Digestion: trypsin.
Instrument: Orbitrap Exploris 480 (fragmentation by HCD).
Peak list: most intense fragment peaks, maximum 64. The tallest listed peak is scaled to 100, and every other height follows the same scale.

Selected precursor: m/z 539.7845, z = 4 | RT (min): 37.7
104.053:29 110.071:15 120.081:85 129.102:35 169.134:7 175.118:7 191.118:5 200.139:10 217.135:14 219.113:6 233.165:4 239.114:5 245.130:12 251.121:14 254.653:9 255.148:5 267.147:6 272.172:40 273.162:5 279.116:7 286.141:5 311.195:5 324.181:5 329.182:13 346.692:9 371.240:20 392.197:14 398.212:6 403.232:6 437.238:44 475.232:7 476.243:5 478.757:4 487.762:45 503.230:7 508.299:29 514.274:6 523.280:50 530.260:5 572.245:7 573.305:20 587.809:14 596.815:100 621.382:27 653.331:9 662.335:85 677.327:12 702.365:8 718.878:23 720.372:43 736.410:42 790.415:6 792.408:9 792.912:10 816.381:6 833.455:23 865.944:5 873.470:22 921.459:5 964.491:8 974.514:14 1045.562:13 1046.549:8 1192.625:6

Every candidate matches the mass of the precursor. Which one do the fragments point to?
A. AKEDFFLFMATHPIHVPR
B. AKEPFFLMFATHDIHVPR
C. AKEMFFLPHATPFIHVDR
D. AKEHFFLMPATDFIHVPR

B, i.e. AKEPFFLMFATHDIHVPR. Matched ions (b and y): 9 for A, 27 for B, 7 for C and 11 for D.

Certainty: 98%
Labelled peaks: 175.118 is y1 +R; 272.172 is y2 +P; 371.240 is y3 +V; 508.299 is y4 +H; 254.653 is y4²⁺; 621.382 is y5 +I; 311.195 is y5²⁺; 736.410 is y6 +D; 873.470 is y7 +H; 437.238 is y7²⁺; 974.514 is y8 +T; 487.762 is y8²⁺; 1045.562 is y9 +A; 523.280 is y9²⁺; 1192.625 is y10 +F; 596.815 is y10²⁺; 398.212 is y10³⁺; 662.335 is y11²⁺ +M; 718.878 is y12²⁺ +L; 792.408 is y13²⁺ +F; 865.944 is y14²⁺ +F; 200.139 is b2 +AK; 329.182 is b3 +E; 573.305 is b5 +PF; 720.372 is b6 +F; 833.455 is b7 +L; 964.491 is b8 +M; 255.148 is y2-NH3; 478.757 is y8-H2O²⁺; 514.274 is y9-H2O²⁺; 587.809 is y10-H2O²⁺; 653.331 is y11-H2O²⁺; 702.365 is b6-H2O; 191.118 is internal FA-CO; 217.135 is internal PF-CO; 219.113 is internal FA; 239.114 is internal TH; 245.130 is internal PF; 251.121 is internal MF-CO; 279.116 is internal MF; 392.197 is internal PFF; 104.053 is imm M; 110.071 is imm H; 120.081 is imm F; 792.912 is y13²⁺+i